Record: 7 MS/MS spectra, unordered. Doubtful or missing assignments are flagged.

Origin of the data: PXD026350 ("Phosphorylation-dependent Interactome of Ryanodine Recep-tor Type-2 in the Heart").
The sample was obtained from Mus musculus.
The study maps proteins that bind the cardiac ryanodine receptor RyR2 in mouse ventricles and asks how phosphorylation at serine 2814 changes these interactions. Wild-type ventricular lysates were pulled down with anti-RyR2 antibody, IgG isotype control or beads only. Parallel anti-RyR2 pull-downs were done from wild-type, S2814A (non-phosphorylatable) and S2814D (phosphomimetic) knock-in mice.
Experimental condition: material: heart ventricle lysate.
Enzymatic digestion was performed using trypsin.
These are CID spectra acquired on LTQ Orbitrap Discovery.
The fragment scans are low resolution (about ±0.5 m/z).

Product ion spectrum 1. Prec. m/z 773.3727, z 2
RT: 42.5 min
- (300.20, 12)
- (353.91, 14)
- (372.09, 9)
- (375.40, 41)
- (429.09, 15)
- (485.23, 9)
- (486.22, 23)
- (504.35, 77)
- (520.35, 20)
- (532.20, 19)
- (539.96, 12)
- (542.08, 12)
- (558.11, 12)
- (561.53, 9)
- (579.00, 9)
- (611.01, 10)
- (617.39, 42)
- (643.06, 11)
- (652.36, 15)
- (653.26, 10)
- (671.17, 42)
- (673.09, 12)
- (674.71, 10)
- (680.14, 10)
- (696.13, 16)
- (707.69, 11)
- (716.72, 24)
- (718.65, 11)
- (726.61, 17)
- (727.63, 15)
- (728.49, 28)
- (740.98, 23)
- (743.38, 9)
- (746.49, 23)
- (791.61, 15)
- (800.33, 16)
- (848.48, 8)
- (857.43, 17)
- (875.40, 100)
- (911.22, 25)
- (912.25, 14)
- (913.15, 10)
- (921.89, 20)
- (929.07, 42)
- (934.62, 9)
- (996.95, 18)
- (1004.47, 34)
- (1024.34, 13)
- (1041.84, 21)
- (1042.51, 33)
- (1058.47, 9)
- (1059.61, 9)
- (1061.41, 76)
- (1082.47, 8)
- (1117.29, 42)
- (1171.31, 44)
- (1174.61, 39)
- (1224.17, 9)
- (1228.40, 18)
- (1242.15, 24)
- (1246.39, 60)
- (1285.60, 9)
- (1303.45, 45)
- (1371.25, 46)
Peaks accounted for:
372.09  b3
375.40  y3
485.23  b4
486.22  y4-H2O
504.35  y4
617.39  y5
652.36  y10 2+
671.17  b5
716.72  y11 2+
746.49  y6
800.33  b6
857.43  y7-H2O
875.40  y7
911.22  b7-H2O
912.25  b7-H2O isotope
1024.34  b8-H2O
1042.51  b8
1061.41  y8
1171.31  b9
1174.61  y9
1285.60  y10-H2O
1303.45  y10
What it could be:
1. IEELE(+57.02)EEIEAER, probability 55%
2. (+57.02)-IEELEEEIEAER, probability 10%
3. IEE(+57.02)LEEEIEAER, probability 5%
4. something else, probability 30%
The doubt is over which residue is modified.

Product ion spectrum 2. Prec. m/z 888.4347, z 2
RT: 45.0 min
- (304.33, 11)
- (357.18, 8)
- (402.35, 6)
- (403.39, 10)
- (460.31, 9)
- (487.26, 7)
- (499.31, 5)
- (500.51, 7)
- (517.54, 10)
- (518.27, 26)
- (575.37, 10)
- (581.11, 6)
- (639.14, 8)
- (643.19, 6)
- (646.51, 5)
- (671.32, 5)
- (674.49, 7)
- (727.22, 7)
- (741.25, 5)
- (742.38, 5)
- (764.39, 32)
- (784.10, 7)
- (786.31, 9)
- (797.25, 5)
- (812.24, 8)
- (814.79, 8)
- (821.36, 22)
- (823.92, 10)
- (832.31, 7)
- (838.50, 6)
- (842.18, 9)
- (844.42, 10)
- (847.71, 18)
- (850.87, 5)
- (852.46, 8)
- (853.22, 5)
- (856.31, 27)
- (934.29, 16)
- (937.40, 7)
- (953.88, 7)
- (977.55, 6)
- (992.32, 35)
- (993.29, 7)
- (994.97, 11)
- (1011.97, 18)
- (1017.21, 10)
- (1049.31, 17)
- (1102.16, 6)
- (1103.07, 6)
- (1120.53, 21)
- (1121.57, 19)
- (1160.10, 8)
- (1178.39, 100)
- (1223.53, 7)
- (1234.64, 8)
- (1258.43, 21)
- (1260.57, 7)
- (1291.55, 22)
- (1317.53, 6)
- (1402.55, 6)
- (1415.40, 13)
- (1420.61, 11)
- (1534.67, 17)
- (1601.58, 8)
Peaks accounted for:
460.31  y3
575.37  y4
646.51  y10 2+
674.49  y5
727.22  b6
821.36  y6
842.18  b7
934.29  y7
937.40  b8-H2O
1049.31  y8
1178.39  y9
1291.55  y10
1402.55  y11-H2O
1415.40  b12
1420.61  y11
1534.67  y12
1601.58  b13
What it could be:
1. LQNEIEDLM(+15.99)VDVE(+57.02)R, probability 35%
2. LQNEIEDLM(+15.99)VD(+57.02)VER, probability 35%
3. something else, probability 30%
The doubt is over which residue is modified.

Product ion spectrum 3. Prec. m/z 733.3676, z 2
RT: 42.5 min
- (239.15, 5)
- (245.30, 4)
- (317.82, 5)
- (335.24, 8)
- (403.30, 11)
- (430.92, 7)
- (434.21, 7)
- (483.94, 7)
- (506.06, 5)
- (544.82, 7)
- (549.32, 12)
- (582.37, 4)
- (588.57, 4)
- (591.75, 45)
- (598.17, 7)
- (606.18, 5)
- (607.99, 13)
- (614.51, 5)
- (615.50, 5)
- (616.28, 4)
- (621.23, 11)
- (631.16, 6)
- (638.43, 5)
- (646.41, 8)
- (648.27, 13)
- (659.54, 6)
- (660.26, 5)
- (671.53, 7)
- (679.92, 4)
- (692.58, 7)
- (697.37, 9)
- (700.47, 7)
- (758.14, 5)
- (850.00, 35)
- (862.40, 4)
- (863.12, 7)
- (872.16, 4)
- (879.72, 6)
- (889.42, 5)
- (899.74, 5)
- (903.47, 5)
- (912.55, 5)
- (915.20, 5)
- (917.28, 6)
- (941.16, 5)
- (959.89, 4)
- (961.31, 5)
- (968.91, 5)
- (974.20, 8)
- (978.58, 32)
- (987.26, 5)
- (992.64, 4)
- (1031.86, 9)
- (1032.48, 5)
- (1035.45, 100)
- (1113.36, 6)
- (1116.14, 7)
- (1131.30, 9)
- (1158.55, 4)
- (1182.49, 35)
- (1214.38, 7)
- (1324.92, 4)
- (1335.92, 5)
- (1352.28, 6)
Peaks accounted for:
335.24  y3
403.30  a4
434.21  y4
549.32  y5
591.75  y10 2+
598.17  b6-H2O
648.27  y11 2+
850.00  y7
889.42  a8
917.28  b8
961.31  y8-NH3
978.58  y8
1032.48  b9
1035.45  y9
1113.36  b10-H2O
1131.30  b10
1182.49  y10
What it could be:
1. IGIFGQDE(+57.02)DVTSK, probability 35%
2. IGIFGQD(+57.02)EDVTSK, probability 35%
3. IGIFGQDED(+57.02)VTSK, probability 5%
4. something else, probability 25%
The doubt is over which residue is modified.

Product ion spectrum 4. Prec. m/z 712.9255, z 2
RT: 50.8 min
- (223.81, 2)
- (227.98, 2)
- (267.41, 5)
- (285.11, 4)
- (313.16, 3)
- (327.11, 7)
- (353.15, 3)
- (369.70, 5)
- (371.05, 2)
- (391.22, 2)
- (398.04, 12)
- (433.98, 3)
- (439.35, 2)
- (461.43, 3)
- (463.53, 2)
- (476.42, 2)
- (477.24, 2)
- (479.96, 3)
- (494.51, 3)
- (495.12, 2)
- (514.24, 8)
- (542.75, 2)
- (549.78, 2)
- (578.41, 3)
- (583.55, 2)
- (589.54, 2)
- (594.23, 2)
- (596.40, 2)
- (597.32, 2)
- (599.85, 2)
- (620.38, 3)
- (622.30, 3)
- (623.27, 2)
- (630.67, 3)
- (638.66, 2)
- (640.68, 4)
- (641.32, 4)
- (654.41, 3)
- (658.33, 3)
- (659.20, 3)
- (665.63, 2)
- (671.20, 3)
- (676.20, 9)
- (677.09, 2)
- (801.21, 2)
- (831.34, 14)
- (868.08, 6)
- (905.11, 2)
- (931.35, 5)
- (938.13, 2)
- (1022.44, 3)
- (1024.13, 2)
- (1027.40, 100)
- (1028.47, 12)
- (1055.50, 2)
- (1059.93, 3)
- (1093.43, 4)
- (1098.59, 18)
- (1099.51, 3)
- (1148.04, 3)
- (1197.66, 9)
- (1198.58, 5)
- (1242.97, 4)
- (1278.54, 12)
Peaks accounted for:
227.98  b2
327.11  b3
398.04  b4
477.24  b5-H2O
495.12  b5
514.24  y9 2+
594.23  b6
831.34  y7
1022.44  b10
1027.40  y9
1028.47  y9 isotope
1098.59  y10
1099.51  y10 isotope
1197.66  y11
1198.58  y11 isotope
1278.54  b12
What it could be:
1. LNVAPVSDIIE(+14.02)IK, probability 70%
2. LNVAPVSD(+14.02)IIEIK, probability 15%
3. something else, probability 15%
The doubt is over which residue is modified.

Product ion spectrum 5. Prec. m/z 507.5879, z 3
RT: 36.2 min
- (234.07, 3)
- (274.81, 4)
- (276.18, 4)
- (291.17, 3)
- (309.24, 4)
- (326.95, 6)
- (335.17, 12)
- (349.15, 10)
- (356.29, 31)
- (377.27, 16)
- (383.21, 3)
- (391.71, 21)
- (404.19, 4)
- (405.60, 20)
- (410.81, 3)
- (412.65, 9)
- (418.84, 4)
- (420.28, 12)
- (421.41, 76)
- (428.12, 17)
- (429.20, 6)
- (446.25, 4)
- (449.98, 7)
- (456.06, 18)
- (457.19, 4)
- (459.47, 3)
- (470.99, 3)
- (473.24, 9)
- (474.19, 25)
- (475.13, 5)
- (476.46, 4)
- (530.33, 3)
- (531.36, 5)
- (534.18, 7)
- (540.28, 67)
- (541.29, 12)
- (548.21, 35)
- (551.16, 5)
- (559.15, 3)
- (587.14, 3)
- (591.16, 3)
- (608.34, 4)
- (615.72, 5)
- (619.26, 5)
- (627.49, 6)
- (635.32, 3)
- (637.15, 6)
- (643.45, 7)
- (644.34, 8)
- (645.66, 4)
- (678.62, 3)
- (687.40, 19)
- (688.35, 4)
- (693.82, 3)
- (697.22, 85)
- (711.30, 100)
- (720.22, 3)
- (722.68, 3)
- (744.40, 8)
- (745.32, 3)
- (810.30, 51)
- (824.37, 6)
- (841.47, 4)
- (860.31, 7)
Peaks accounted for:
234.07  y2
291.17  y3
349.15  b6 2+
356.29  y6 2+
405.60  b7 2+
412.65  y7 2+
420.28  y4
534.18  b5
548.21  y5
551.16  b9 2+
615.72  b10 2+
644.34  b11 2+
697.22  b6
711.30  y6
810.30  b7
824.37  y7
What it could be:
1. (+57.02)-SGKGFYIYQEGSK, probability 55%
2. SGK(+57.02)GFYIYQEGSK, probability 10%
3. something else, probability 35%
The doubt is over which residue is modified.

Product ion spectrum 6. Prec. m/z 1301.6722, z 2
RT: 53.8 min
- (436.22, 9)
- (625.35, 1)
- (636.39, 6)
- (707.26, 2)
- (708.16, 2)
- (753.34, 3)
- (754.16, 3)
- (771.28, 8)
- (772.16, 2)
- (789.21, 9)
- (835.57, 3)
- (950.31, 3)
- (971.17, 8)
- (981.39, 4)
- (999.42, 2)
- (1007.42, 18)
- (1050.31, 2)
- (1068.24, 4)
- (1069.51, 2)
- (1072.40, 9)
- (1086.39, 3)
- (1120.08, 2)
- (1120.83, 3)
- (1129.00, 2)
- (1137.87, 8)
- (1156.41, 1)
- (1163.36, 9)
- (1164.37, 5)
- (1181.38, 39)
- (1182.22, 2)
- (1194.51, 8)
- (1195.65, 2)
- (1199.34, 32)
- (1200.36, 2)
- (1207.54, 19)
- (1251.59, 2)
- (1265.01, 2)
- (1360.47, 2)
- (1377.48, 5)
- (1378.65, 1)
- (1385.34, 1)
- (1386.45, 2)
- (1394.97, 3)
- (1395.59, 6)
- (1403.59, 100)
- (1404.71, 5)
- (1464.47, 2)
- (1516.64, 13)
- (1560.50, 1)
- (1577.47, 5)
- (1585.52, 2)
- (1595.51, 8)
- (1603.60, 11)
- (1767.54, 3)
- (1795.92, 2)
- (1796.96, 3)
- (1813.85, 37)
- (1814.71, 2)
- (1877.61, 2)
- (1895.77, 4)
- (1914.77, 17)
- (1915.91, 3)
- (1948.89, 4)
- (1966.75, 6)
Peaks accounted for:
436.22  y3
636.39  y5
707.26  y6
771.28  b7-H2O
789.21  b7
950.31  y8
981.39  b9-H2O
999.42  b9
1007.42  y9
1068.24  b10-H2O
1072.40  y20 2+
1086.39  b10
1129.00  y21-H2O 2+
1137.87  y21 2+
1181.38  b11-H2O
1182.22  b11-H2O isotope
1194.51  y22 2+
1199.34  b11
1200.36  b11 isotope
1207.54  y11
1377.48  b13-H2O
1395.59  b13
1403.59  y13
1404.71  y13 isotope
1516.64  y14
1595.51  b15
1603.60  y15
1767.54  b17
1795.92  y17-H2O
1796.96  y17-H2O isotope
1813.85  y17
1814.71  y17 isotope
1895.77  b18
1914.77  y18
1915.91  y18 isotope
1948.89  b19-H2O
1966.75  b19
What it could be:
1. DVLMTQTPLSLPVSLGDQASISC(+57.02)R(+14.02), probability 85%
2. something else, probability 15%
Elemental formula: C110H188N30O38S2
Stretches of unproven order: D1-V2, T5-Q6, P8-L9, P12-V13, S14-L15, S20-I21, S22-R24

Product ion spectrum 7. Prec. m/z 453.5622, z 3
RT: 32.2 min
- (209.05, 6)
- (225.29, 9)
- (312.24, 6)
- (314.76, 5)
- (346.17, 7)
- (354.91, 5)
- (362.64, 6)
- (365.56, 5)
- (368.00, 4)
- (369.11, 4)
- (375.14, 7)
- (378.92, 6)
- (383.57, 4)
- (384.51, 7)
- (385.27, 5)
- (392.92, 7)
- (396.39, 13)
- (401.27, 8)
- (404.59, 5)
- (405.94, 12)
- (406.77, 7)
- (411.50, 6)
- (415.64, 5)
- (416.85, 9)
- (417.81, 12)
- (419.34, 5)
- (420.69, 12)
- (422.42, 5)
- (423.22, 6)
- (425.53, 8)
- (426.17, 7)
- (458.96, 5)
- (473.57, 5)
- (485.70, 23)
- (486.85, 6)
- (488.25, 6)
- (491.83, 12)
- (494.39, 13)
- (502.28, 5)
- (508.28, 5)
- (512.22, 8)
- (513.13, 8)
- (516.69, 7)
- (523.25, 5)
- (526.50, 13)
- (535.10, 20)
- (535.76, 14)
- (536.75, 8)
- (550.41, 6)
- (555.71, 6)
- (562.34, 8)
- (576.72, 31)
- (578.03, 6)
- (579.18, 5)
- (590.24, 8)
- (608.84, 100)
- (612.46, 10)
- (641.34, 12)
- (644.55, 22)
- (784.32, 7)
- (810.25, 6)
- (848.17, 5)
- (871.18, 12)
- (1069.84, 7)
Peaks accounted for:
485.70  y8 2+
488.25  b5
512.22  y4
526.50  y9-H2O 2+
535.10  y9 2+
550.41  b10 2+
608.84  y10 2+
641.34  y5
644.55  y11 2+
784.32  y6
871.18  y7
What it could be:
1. AAM(+15.99)VVSE(+14.02)EDHLK, probability 80%
2. AAM(+15.99)VVSEE(+14.02)DHLK, probability 5%
3. something else, probability 15%
The doubt is over which residue is modified.